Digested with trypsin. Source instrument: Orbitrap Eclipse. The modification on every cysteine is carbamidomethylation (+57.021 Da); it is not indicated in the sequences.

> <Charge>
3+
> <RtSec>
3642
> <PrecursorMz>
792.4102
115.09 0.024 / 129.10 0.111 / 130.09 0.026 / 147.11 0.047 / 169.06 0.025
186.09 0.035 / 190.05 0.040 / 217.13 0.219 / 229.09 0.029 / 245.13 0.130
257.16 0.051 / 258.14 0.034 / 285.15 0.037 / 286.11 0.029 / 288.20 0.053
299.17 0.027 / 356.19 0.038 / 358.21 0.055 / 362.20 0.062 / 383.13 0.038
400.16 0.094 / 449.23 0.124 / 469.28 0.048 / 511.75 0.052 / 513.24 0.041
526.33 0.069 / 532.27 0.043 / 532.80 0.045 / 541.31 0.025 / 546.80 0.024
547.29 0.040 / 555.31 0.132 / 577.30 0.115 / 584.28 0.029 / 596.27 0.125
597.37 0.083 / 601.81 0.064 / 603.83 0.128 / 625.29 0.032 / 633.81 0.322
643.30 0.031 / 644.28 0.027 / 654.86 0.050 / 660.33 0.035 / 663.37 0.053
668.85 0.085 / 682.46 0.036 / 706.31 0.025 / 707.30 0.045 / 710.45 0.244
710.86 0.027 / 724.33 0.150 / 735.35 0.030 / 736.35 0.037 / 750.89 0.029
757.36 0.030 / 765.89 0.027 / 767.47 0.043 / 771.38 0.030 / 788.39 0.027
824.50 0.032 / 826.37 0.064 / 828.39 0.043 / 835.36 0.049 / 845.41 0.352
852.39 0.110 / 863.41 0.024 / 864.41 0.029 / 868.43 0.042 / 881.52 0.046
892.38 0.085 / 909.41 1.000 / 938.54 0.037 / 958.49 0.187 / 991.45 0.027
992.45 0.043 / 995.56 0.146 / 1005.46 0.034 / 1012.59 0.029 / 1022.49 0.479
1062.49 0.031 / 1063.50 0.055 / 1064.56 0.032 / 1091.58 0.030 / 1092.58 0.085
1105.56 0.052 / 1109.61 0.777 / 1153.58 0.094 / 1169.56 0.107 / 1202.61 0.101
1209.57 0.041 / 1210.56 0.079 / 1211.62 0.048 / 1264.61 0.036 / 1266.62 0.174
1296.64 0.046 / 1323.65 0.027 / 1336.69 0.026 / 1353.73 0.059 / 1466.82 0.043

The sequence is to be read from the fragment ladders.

The neutral mass calculated from the precursor m/z 792.4102 and charge 3+ is 2374.209 Da.

We read the y series from the C-terminus, starting from water plus a proton (19.018):
y1 147.11: +128.09 = K
y3 362.20: +215.09 = a gap (could be N + T, or Q + S, in either order)
y4 449.23: +87.03 = S
y5 596.27: +147.04 = M(+15.99)
y6 724.33: +128.06 = Q
y7 852.39: +128.06 = Q
y8 909.41: +57.02 = G
y9 1022.49: +113.08 = L/I
y10 1169.56: +147.07 = F
y11 1266.62: +97.06 = P
MH+ minus the last y ion: 1108.60 = a gap (residues unknown)

Reading the b ions from the N-terminus, with a proton (1.007) as the start:
b(n) 526.33: +525.32 = a gap (residues unknown)
b(n) 597.37: +71.04 = A
b(n) 710.45: +113.08 = L/I
b(n) 767.47: +57.02 = G
b(n) 824.50: +57.03 = G
b(n) 881.52: +57.02 = G
b(n) 938.54: +57.02 = G
b(n) 995.56: +57.02 = G
b(n) 1109.61: +114.05 = N
b(n) 1353.73: +244.12 = a gap (could be F + P, or L/I + M, in either order)
b(n) 1466.82: +113.09 = L/I

Putting the steps together: [525.32 Da]ALGGGGGNPFLGQQM[Oxidation]S[215.09 Da]K. This is not a full sequence. L = Leu or Ile.

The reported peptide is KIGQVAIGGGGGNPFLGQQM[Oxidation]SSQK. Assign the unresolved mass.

- KIGQV: calculated 525.327, observed 525.32
- SQ: calculated 215.091, observed 215.09
Whole peptide: calculated 2374.206 Da, measured 2374.209.

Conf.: 0.99
Peaks accounted for:
  129.10 y1-H2O
  130.09 y1-NH3
  147.11 y1
  186.09 internal GQ
  217.13 internal PF-CO
  229.09 internal GGN
  245.13 internal PF
  257.16 y2-H2O
  258.14 y2-NH3
  285.15 internal GQV
  286.11 internal GGGN
  299.17 internal IGQ
  356.19 internal GQVA
  358.21 internal PFL
  362.20 y3
  449.23 y4
  511.75 y9^2+
  526.33 b5
  532.27 y5-CH4SO
  546.80 b13-NH3^2+
  555.31 b13^2+
  596.27 y5
  597.37 b6
  601.81 y11-CH4SO^2+
  603.83 b14^2+
  625.29 y11-NH3^2+
  633.81 y11^2+
  660.33 y6-CH4SO
  668.85 b15-NH3^2+
  682.46 a7
  706.31 y6-H2O
  707.30 y6-NH3
  710.45 b7
  724.33 y6
  767.47 b8
  788.39 y7-CH4SO
  824.50 b9
  835.36 y7-NH3
  845.41 y8-CH4SO
  852.39 y7
  881.52 b10
  892.38 y8-NH3
  909.41 y8
  938.54 b11
  958.49 y9-CH4SO
  995.56 b12
  1005.46 y9-NH3
  1022.49 y9
  1092.58 b13-NH3
  1105.56 y10-CH4SO
  1109.61 b13
  1169.56 y10
  1202.61 y11-CH4SO
  1266.62 y11
  1336.69 b15-NH3
  1353.73 b15
  1466.82 b16